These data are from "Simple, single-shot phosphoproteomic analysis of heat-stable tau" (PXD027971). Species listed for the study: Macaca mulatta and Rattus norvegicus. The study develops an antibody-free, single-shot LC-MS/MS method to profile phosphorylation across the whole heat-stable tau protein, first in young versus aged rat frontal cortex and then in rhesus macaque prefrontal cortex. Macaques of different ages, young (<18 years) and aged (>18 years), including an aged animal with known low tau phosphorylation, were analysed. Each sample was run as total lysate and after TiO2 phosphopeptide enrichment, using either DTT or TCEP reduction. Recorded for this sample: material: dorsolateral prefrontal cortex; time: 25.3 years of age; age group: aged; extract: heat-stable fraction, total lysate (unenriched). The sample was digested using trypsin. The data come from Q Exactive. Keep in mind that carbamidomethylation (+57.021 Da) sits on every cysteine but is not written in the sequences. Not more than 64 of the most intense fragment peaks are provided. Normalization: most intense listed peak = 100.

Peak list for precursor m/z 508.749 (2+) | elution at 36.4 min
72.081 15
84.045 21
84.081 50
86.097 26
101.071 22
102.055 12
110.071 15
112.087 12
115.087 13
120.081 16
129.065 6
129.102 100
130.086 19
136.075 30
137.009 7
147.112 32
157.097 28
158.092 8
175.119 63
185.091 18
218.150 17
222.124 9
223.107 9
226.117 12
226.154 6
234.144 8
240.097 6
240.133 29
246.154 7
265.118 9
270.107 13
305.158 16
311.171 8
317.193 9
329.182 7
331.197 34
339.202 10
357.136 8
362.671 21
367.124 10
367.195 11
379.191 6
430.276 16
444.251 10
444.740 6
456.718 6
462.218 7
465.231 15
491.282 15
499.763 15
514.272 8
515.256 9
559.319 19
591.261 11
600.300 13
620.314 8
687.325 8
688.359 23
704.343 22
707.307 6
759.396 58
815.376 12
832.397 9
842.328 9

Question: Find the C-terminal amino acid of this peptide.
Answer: Lysine, K.

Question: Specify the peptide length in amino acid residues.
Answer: 9 amino acid residues.

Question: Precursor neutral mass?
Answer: Subtract 1.00728 from the m/z and multiply the result by 2: 1015.483 Da.

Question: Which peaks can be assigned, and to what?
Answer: 147.112 y1 +K, 218.150 y2 +A, 462.218 y4 +DE, 591.261 y5 +E, 704.343 y6 +L, 832.397 y7 +Q, 465.231 y8++ +P, 185.091 b2 +SP, 129.102 y1-H2O, 130.086 y1-NH3, 329.182 y3-H2O, 815.376 y7-NH3, 456.718 y8-NH3++, 157.097 a2, 339.202 internal PQL, 84.045 Imm-E-H2O, 84.081 Imm-K-NH3, 86.097 Imm-L/I, 101.071 Imm-Q, 102.055 Imm-E

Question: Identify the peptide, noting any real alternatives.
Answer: SPQLEDEAK
Assignment confidence: 0.99